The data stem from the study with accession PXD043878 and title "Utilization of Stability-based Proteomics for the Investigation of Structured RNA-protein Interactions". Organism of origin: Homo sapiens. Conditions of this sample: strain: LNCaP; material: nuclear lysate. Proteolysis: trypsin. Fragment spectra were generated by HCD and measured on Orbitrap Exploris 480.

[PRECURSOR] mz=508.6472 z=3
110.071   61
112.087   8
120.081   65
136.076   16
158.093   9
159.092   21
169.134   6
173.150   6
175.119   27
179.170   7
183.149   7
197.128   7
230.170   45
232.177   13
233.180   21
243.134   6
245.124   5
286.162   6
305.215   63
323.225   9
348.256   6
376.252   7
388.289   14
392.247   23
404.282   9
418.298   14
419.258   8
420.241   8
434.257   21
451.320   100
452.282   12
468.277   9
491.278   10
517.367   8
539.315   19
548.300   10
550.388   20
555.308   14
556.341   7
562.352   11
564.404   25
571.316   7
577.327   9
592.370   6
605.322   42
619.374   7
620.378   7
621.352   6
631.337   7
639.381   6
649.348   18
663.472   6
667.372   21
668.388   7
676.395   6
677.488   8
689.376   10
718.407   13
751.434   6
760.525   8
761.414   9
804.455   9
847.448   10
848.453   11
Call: (+304.21)-EGNLELLK(+304.21)
ID confidence: 0.99
PTMs: a TMTpro tag on the N-terminus and a TMTpro tag on K8 | Monoisotopic mass: 1522.9216 Da | Precursor mass error: -1.2 ppm | Share of listed intensity explained: 31% | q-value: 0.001 | Species: Homo sapiens | Order not fixed by the main ion series: none
Annotated peaks: 451.320: y1, 564.404: y2, 677.488: y3, 434.257: b1, 491.278: b2, 605.322: b3, 718.407: b4, 847.448: b5, 577.327: a3, 305.215: tag ion, 848.453: b5 iso1